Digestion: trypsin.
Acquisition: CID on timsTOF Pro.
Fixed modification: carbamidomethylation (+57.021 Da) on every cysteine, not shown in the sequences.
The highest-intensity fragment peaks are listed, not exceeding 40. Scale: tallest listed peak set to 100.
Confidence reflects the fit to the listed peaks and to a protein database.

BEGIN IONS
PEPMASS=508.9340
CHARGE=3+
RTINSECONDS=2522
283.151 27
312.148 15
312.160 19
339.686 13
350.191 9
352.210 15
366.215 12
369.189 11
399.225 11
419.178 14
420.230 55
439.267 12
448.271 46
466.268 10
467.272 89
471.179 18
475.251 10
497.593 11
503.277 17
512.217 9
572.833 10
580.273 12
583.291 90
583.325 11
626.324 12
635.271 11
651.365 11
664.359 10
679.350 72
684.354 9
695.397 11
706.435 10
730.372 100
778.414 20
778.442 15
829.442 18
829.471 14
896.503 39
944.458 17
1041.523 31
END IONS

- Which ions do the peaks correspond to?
  420.230 y3; 583.291 y4; 730.372 y5; 829.442 y6; 944.458 y7; 1041.523 y8; 626.324 y10-NH3++; 466.268 b5-H2O; 467.272 b5-NH3; 679.350 b7-NH3; 339.686 b7-H2O++; 778.414 b8-NH3; 312.160 int. VPD

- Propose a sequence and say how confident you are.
  QAGKVPDVFYCLK [99%]

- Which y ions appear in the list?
  y3, y4, y5, y6, y7 and y8.

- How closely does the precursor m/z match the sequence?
  That is an error of -0.3 ppm, since the calculated m/z is 508.9342.

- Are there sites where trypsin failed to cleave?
  Total missed: 1 (after K4).

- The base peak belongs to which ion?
  The peak at m/z 730.372 is y5: the last 5 residues (FYCLK), charge 1+.